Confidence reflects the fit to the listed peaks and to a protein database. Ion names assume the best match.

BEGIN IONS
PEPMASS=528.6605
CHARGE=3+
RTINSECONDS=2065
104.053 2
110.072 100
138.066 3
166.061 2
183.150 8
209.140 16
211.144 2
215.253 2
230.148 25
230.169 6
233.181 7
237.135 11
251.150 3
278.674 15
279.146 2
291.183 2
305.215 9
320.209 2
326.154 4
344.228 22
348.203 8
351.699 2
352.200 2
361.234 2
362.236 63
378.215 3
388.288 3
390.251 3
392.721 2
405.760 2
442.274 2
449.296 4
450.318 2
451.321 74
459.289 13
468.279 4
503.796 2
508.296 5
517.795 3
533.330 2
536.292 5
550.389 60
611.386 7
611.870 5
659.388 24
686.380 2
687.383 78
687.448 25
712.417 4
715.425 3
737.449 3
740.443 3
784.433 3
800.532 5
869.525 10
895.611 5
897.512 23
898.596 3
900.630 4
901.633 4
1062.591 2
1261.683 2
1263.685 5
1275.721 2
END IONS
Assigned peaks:
  451.321 y1
  550.389 y2
  687.448 y3
  344.228 y3 2+
  800.532 y4
  449.296 y5 2+
  611.870 y8 2+
  362.236 b1
  459.289 b2
  687.383 b4
  784.433 b5
  897.512 b6
  517.795 b7 2+
  659.388 a4
  869.525 a6
  183.150 internal PL-CO
  209.140 internal HV-CO
  211.144 internal PL
  237.135 internal HV
  251.150 internal LH
  326.154 internal PPM
  348.203 internal PLH
  536.292 internal PPMPL
  104.053 imm M
  110.072 imm H
  305.215 cleaved tag
Best match: [TMTpro]-GPPMPLHVK[TMTpro]
Conf.: 0.99
Mods: a TMTpro tag on the N-terminus and a TMTpro tag on K9 | Calculated mass: 1582.9514 Da | Mass error: +5.2 ppm | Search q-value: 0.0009 | From protein: Phosphatidylinositol 3,4,5-trisphosphate 5-phosphatase 1 (INPP5D, Q92835) | Location: 922-930 | Protein's organism: Homo sapiens | Peptide ends: one end was not made by the enzyme | Stretches of unproven order: P3-M4

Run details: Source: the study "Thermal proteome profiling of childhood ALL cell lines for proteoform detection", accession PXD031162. Biological source: Homo sapiens. Sample details: material: cells; health: childhood B cell precursor acute lymphoblastic leukemia; extract: soluble protein after heat treatment; fraction: 57. The enzyme used for digestion was trypsin. These are HCD spectra acquired on Q Exactive HF.